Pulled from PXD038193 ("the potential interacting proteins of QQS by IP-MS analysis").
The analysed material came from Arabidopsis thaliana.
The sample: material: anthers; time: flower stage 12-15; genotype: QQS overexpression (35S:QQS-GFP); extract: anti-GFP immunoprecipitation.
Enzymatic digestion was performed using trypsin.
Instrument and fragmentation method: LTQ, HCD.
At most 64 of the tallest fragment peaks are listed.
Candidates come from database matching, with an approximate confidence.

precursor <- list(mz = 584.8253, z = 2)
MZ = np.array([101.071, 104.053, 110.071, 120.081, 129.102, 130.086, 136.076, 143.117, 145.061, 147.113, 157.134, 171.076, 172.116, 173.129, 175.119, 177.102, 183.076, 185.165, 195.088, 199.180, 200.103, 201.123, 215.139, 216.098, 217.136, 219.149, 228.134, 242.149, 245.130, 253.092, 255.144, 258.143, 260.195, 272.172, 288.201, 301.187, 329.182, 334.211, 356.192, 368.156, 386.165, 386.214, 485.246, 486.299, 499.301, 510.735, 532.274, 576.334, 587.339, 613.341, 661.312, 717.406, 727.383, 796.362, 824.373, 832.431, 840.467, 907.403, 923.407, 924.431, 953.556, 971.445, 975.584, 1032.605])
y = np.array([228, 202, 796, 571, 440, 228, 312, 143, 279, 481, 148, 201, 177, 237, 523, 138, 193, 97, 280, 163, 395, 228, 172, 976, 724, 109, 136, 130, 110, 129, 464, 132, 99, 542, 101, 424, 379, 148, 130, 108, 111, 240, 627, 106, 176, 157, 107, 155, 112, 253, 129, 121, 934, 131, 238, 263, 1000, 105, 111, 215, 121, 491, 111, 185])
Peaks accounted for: y1+ (175.119) | y2+ (272.172) | y3+ (386.214) | y4+ (499.301) | y5+ (613.341) | y6+ (727.383) | y7+ (840.467) | y8+ (953.556) | b2+ (145.061) | b3+ (216.098) | b4+ (329.182) | y2-NH3+ (255.144) | a4+ (301.187) | internal-GAI (242.149)
Possible peptides:
1. SGAILNNINPR (prob. 99%)
Intensity explained: 36% | Bond coverage: 9 of 10 | Measured neutral mass: 1167.636 Da | Specificity: one end was not made by the enzyme | Order not shown by the fragments: S1-G2